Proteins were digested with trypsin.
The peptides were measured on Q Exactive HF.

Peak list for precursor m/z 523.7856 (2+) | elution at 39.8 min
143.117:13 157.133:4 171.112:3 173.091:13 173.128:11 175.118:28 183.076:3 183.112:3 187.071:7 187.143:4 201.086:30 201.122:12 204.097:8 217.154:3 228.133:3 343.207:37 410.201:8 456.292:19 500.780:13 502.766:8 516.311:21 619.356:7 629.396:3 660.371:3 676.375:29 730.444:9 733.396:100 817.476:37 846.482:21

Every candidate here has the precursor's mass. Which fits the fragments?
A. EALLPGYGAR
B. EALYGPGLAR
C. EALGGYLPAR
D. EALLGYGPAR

EALGGYLPAR, candidate C.

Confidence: 99%
Assignments: [(143.117, "int(LG-CO)"), (171.112, "int(LG)"), (173.091, "a2"), (175.118, "y1"), (183.076, "b2-H2O"), (201.086, "b2"), (228.133, "int(LGG)"), (343.207, "y3"), (410.201, "b5-H2O"), (456.292, "y4"), (619.356, "y5"), (676.375, "y6"), (733.396, "y7"), (846.482, "y8")]